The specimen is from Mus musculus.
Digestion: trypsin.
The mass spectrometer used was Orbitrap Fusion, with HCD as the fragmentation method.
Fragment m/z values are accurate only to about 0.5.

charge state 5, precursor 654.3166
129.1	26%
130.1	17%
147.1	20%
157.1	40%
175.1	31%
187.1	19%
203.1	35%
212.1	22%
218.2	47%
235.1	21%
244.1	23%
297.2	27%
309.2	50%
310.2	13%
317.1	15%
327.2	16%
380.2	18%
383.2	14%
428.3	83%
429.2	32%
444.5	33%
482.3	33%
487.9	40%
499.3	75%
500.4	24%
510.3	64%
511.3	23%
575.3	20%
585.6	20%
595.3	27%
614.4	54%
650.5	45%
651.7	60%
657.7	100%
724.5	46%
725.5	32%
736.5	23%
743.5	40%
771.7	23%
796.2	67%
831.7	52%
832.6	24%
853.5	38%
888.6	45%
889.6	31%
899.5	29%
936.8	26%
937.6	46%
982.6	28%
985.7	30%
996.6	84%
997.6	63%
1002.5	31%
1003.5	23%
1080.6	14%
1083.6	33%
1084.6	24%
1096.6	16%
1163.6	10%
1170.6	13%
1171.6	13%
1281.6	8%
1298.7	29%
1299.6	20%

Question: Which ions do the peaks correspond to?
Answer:
129.1  y1-H2O
147.1  y1
175.1  a2
203.1  b2
218.2  y2
317.1  b3
428.3  y4
429.2  y4+i
499.3  y5
500.4  y5+i
575.3  b5
614.4  y6
657.7  y20³⁺
743.5  y7
796.2  y16²⁺
831.7  y17²⁺
888.6  y18²⁺
899.5  y9
936.8  y19²⁺
985.7  y20²⁺
996.6  y10
997.6  y10+i
1002.5  b9
1003.5  b9+i
1083.6  y11
1084.6  y11+i
1170.6  b11
1281.6  b12-NH3
1298.7  b12
1299.6  b12+i

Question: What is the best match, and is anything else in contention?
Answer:
* SDNEETLGRPAQPPNAGESPHSPGVEDAPIAK 0.99

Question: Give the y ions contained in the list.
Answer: y1, y2, y4, y5, y6, y7, y9, y10, y11, y16, y17, y18, y19 and y20.

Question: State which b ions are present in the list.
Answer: b2, b3, b5, b9, b11 and b12.